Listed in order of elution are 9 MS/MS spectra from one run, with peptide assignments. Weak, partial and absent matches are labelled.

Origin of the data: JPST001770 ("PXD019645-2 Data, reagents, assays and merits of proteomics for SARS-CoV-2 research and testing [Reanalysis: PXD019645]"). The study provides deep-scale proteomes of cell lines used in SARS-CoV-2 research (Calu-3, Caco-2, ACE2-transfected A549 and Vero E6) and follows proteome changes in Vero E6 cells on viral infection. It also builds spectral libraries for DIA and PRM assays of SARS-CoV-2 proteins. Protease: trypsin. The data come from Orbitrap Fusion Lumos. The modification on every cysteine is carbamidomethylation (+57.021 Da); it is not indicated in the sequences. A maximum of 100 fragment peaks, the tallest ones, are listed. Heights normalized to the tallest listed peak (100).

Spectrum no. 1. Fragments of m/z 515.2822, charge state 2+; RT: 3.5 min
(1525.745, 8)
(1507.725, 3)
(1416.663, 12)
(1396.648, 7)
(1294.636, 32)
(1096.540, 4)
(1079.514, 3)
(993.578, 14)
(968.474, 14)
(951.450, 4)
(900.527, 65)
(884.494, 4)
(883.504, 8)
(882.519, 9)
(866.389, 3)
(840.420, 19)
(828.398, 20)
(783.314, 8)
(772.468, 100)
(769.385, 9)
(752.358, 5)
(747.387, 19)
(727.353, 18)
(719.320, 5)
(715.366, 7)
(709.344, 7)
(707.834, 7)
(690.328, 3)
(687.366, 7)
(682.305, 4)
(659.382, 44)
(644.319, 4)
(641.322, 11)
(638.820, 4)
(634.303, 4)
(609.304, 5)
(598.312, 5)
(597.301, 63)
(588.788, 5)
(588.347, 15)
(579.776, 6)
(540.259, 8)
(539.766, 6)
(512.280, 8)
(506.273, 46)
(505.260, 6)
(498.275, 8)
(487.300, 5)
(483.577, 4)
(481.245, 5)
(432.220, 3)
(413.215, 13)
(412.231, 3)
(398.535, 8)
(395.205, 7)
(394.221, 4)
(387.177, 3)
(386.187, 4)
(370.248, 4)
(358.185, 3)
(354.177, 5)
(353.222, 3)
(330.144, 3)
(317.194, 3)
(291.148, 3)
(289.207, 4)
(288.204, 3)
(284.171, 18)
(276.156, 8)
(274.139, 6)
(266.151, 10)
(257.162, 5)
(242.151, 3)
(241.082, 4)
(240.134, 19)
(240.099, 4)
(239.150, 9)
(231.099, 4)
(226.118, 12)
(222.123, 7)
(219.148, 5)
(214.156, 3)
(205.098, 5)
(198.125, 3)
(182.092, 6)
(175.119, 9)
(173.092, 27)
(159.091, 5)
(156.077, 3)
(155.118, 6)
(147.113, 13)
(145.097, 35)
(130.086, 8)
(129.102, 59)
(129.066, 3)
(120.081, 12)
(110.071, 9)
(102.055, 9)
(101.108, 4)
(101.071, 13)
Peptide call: no peptide assigned

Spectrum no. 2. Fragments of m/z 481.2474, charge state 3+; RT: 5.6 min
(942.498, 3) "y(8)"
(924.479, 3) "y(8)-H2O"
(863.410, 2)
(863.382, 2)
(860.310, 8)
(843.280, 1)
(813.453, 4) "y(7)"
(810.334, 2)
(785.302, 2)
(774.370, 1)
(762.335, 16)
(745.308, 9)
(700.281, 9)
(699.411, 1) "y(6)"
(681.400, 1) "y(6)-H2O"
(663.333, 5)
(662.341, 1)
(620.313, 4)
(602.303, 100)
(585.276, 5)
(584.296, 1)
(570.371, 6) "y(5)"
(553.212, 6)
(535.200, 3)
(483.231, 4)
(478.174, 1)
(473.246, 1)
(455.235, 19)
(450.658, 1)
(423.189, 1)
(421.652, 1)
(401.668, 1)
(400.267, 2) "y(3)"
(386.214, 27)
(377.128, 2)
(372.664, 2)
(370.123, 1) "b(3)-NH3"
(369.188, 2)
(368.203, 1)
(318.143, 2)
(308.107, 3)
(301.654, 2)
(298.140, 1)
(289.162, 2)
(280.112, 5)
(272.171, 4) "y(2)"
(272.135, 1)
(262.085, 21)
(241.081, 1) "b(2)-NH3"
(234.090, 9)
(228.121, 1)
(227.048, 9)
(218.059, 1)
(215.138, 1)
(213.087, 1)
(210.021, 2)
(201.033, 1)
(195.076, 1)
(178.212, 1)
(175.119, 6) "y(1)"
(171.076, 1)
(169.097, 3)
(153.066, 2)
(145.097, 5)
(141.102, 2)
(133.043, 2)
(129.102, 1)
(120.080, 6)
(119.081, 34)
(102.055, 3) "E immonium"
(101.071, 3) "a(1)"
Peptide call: QEELENEGLKPR
Posterior probability: 90%
Also possible: none

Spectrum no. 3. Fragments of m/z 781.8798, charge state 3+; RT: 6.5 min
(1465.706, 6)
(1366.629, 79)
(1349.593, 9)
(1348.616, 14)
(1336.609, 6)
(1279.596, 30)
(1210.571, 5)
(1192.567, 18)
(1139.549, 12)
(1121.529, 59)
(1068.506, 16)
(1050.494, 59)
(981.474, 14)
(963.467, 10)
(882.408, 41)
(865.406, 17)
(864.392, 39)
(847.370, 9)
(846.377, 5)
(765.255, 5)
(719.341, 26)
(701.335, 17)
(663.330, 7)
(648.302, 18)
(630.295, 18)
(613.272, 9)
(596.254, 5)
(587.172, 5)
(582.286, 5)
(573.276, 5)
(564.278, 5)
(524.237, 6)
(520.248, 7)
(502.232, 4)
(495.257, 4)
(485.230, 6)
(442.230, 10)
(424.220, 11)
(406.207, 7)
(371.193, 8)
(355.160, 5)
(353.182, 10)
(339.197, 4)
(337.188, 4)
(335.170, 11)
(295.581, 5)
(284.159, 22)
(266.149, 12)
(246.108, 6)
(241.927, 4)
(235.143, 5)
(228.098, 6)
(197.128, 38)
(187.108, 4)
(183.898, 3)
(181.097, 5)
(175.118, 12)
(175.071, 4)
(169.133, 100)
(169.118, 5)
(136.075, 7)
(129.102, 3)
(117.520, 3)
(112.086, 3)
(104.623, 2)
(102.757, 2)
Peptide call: no reliable match

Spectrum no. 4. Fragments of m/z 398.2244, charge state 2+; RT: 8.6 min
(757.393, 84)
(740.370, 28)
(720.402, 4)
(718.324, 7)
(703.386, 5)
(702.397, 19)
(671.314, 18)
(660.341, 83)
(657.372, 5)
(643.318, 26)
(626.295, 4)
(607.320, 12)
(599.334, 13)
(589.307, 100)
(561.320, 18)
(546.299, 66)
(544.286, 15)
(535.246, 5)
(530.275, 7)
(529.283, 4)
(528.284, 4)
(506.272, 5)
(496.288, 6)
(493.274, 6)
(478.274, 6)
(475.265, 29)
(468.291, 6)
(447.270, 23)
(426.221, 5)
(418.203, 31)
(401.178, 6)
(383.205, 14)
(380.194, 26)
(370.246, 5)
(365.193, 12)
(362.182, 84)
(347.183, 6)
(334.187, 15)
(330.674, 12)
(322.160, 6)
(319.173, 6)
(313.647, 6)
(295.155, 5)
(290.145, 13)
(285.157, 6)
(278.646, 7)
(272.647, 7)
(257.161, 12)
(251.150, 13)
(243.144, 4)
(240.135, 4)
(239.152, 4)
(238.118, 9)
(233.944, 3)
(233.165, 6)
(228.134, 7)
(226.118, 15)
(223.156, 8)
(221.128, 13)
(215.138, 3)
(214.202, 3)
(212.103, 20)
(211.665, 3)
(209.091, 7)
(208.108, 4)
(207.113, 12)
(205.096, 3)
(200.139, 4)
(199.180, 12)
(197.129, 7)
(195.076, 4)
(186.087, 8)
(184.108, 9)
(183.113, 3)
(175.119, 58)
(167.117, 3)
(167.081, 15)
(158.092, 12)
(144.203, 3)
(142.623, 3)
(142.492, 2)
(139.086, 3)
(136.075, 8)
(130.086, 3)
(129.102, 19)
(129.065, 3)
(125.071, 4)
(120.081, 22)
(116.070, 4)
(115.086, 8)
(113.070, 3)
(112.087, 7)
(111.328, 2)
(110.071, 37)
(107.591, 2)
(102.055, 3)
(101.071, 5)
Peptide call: no peptide assigned

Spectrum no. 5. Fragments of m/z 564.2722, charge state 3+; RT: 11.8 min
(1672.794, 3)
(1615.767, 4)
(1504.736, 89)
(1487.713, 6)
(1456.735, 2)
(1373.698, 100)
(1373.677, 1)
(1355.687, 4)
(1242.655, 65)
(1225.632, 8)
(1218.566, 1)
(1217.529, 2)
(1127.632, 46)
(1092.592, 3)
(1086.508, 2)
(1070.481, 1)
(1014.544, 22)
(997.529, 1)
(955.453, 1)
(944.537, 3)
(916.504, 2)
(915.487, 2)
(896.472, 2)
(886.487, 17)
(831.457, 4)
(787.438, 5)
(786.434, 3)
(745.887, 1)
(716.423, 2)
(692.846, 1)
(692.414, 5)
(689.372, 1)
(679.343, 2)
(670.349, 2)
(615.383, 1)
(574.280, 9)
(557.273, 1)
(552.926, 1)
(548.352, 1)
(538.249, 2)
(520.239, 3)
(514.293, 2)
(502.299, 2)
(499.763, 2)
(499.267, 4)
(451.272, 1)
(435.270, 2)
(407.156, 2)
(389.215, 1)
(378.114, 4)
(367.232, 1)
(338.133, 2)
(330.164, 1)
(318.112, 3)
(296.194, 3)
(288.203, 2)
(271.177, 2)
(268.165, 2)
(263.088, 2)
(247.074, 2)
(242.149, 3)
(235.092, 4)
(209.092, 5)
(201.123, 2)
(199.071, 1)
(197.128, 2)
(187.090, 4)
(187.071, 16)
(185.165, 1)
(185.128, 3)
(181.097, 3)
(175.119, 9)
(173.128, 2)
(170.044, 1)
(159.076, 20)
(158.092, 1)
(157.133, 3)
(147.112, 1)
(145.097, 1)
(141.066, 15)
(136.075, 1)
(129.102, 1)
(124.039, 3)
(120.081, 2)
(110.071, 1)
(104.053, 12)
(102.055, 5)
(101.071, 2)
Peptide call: no peptide assigned

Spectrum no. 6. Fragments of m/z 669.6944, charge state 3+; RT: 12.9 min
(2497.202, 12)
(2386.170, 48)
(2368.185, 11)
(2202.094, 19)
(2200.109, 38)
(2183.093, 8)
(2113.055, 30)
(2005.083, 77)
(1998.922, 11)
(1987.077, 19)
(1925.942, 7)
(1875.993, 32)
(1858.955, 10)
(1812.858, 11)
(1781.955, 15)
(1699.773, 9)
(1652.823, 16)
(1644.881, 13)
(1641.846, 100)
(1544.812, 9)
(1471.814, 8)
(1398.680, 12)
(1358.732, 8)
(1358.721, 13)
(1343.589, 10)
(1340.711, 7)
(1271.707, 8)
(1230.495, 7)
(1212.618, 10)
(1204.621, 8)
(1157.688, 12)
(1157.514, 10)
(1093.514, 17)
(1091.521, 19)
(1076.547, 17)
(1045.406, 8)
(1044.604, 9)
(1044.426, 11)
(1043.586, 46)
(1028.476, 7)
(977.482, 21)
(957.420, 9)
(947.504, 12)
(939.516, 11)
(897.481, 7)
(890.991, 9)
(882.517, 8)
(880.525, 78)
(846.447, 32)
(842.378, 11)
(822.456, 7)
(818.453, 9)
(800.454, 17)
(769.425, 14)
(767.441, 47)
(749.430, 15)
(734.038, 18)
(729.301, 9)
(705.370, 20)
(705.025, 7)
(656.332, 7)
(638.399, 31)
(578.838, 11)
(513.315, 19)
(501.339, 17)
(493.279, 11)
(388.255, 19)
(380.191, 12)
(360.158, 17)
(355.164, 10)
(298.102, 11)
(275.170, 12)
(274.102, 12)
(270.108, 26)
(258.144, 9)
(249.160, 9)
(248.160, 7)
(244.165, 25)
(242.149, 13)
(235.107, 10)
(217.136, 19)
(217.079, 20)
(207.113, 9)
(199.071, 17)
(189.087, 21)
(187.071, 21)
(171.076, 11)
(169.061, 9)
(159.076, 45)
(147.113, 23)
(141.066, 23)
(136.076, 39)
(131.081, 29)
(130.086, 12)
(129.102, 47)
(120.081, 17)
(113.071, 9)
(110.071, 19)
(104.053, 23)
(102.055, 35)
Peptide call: no confident match

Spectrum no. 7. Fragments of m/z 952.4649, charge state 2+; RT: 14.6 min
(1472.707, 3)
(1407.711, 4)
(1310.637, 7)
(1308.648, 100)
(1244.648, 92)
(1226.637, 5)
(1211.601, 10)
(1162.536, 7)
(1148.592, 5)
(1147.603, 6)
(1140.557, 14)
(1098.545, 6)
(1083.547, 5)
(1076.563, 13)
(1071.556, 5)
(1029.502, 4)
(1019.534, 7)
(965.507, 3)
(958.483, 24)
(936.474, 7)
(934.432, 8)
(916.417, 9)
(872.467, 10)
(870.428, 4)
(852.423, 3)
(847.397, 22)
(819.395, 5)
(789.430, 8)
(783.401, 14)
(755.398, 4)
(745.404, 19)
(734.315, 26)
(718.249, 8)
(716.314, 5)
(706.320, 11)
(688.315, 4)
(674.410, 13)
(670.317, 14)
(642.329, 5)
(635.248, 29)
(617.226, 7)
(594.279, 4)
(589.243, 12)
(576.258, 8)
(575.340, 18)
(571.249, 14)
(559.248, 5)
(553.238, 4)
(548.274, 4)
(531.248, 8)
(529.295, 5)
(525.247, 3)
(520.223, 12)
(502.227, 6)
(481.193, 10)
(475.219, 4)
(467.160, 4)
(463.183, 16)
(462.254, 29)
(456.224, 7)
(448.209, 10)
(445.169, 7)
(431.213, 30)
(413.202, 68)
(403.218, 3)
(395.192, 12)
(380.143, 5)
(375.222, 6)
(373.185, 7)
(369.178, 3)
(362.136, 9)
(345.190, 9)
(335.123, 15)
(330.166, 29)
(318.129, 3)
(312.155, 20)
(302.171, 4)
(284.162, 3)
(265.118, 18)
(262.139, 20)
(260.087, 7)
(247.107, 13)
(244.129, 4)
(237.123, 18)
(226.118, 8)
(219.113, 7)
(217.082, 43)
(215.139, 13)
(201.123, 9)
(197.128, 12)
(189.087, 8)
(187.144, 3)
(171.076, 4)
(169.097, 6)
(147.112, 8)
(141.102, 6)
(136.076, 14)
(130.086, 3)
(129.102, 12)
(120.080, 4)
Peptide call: unassigned
Part of the spectrum fits: TDITYPAGFM(ox)DVISIDK/2 at m/z 951.46, with y(1) = 147.112 | b(2) = 217.082 | y(2) = 262.139 | b(3) = 330.166 | y(3) = 375.222 | b(4) = 431.213 | y(4) = 462.254 | y(5) = 575.340 | b(5) = 594.279 | y(6) = 674.410 | y(7) = 789.430 | y(8) = 936.474 | y(10) = 1140.557 | y(11) = 1211.601 | y(12) = 1308.648

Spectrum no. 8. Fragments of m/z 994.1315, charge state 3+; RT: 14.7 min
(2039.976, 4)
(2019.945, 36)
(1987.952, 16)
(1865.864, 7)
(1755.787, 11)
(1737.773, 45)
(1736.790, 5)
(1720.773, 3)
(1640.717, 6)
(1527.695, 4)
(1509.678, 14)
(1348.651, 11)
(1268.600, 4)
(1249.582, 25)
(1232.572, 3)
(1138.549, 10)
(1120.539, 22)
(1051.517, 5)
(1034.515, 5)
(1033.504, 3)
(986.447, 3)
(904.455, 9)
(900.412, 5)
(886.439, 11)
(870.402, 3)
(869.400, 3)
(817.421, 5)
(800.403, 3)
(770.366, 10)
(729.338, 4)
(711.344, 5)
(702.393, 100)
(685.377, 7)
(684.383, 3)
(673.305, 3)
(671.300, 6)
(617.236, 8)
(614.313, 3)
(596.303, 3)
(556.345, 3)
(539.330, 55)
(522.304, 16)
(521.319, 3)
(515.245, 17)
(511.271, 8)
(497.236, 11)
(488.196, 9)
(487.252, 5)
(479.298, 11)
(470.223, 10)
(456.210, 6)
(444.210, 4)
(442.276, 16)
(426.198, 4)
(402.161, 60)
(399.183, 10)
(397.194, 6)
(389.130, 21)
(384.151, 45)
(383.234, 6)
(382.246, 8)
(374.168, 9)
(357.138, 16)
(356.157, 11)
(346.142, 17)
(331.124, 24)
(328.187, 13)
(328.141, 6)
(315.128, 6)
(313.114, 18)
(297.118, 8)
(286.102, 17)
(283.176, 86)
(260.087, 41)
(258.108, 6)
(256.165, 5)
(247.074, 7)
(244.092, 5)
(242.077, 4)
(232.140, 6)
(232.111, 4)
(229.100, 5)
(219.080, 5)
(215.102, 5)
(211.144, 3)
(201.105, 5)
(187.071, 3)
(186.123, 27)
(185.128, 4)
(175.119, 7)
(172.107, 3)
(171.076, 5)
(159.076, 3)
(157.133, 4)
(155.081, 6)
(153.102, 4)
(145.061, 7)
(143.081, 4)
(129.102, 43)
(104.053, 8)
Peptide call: no peptide assigned

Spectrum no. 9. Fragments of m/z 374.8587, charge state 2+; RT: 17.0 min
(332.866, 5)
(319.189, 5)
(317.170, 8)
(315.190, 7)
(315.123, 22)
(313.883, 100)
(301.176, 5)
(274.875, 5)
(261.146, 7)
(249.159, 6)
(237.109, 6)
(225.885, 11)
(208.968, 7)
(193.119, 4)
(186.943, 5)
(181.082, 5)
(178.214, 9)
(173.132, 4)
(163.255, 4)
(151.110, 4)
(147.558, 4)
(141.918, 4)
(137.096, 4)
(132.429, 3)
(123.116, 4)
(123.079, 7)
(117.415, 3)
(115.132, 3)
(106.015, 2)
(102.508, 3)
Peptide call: unassigned